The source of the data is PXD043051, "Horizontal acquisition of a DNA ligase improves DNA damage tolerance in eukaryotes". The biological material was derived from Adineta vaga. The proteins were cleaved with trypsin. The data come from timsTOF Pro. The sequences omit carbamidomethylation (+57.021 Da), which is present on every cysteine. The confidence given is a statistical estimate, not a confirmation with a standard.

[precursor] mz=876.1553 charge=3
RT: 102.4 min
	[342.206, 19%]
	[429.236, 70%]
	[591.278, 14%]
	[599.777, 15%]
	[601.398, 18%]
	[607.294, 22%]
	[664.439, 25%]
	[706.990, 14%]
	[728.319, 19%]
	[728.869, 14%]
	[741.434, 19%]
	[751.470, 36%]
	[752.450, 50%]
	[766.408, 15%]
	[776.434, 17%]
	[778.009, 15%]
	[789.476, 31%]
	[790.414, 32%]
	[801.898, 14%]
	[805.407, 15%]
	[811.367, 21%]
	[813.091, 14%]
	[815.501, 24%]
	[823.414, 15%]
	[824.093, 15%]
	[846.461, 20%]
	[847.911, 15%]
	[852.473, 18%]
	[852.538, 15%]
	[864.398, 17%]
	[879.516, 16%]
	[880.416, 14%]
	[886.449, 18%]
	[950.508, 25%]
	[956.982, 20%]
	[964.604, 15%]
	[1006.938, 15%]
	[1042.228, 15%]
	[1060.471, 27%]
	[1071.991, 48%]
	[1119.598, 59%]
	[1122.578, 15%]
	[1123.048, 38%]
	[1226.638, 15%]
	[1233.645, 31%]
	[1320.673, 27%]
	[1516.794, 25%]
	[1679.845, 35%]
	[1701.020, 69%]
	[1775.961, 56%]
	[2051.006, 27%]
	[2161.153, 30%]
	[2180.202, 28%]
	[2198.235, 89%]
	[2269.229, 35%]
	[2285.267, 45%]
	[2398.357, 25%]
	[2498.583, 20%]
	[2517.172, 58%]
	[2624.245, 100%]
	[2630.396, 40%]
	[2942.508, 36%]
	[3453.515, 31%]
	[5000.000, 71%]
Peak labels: 601.398 y5; 789.476 y7 +TS; 1119.598 y10 +NES; 1233.645 y11 +N; 1320.673 y12 +S; 1775.961 y16; 2198.235 y20; 2285.267 y21 +S; 2398.357 y22 +L; 342.206 b3 +DLL; 429.236 b4 +S; 752.450 b7 +PLL; 964.604 b9 +VI; 1516.794 y14-H2O; 823.414 y15-NH3++; 2180.202 y20-H2O; 664.439 internal PLLVIQ
Top hit: DLLSPLLVIQTLSNNESTSLDLLK (good)
Modifications: none | Formula: C116H200N28O40 | Monoisotopic mass: 2625.4477 Da | Intensity explained: 34% | Bonds covered: 11 of 23 | Precursor neutral mass: 2625.444 Da | Residues the ladder does not order: D1-L2, P5-L7, Q10-L12, N15-S17, T18-S19, L20-K24